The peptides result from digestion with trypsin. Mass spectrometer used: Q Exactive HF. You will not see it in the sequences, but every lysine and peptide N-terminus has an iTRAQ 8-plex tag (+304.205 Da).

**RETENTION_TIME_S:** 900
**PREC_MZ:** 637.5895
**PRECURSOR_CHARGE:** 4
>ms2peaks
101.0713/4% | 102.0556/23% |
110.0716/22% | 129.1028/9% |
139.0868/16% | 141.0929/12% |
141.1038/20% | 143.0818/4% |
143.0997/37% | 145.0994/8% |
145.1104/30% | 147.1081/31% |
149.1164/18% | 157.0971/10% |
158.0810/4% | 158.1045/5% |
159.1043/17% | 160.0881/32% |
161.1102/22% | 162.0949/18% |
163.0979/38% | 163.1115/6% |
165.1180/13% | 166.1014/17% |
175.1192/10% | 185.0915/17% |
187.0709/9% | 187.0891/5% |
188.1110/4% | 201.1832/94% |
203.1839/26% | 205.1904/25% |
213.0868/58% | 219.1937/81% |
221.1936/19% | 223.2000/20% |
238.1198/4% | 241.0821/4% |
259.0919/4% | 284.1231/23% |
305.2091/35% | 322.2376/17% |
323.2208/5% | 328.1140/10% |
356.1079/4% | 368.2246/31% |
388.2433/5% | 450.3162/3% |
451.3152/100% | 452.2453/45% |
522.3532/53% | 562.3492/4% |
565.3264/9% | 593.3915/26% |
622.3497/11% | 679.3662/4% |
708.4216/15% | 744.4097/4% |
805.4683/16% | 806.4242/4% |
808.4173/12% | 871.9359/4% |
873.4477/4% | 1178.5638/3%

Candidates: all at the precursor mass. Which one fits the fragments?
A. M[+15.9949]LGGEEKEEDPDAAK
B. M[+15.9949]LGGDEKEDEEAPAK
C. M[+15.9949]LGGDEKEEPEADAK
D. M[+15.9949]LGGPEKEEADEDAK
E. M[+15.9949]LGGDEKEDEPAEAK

M[+15.9949]LGGEEKEEDPDAAK, candidate A.

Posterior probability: 99%
Matched peaks:
E immonium 102.06
PDA internal 284.12
cleaved tag 305.21
DPD internal 328.11
y(1) 451.32
b(1) 452.25
y(2) 522.35
b(2) 565.33
y(3) 593.39
b(3) 622.35
b(4) 679.37
y(4) 708.42
y(5) 805.47
b(5) 808.42
b(10)++ 871.94
y(8) 1178.56